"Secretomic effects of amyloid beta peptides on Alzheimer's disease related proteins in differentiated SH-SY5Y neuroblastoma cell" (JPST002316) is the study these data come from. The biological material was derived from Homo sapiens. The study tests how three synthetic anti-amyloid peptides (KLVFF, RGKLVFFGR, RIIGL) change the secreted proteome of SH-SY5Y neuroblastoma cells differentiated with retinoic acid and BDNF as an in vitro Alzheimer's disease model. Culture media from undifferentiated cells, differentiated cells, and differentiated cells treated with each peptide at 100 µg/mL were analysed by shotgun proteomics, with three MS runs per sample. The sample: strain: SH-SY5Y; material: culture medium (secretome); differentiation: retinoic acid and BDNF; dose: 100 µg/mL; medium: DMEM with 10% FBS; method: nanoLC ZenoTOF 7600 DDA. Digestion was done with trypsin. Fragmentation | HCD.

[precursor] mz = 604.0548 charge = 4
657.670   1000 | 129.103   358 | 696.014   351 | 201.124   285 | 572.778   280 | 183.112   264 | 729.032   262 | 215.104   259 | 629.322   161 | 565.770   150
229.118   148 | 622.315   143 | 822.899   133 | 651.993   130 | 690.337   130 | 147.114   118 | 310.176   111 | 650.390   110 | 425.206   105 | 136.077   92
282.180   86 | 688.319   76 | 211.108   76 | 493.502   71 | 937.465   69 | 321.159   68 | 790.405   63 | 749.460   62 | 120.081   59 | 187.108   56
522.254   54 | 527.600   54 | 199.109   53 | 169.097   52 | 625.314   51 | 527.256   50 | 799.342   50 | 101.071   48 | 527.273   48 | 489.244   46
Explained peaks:
| m/z | ion |
|---|---|
| 147.114 | y1 +K |
| 321.159 | y2 +C[+71.0371] |
| 688.319 | y5 +YGF |
| 572.778 | y9++ |
| 629.322 | y10++ +L |
| 822.899 | y13++ +C[+57.0215]NL |
| 937.465 | y15++ +TK |
| 625.314 | y15+++ |
| 657.670 | y16+++ +P |
| 696.014 | y17+++ +D |
| 729.032 | y18+++ +V |
| 229.118 | b2 +EV |
| 522.254 | b9++ |
| 129.103 | y1-H2O |
| 799.342 | y6-NH3 |
| 211.108 | b2-H2O |
| 310.176 | b3-H2O |
| 425.206 | b4-H2O |
| 790.405 | b14-H2O++ |
| 201.124 | a2 |
| 187.108 | internal VD-CO |
| 199.109 | internal PT |
| 215.104 | internal VD |
| 101.071 | imm. Q |
| 120.081 | imm. F |
| 136.077 | imm. Y |
Likeliest peptide: EVVDPTKC[+57.0215]NLLAEKQYGFC[+71.0371]K [90%]
Mods: carbamidomethylation on C8 and propionamide on C19; Elemental formula: C106H169N27O33S2; Calculated mass: 2412.1818 Da; Error: +3.5 ppm; Backbone bonds with an ion: 11 of 19; Neutral mass: 2412.190 Da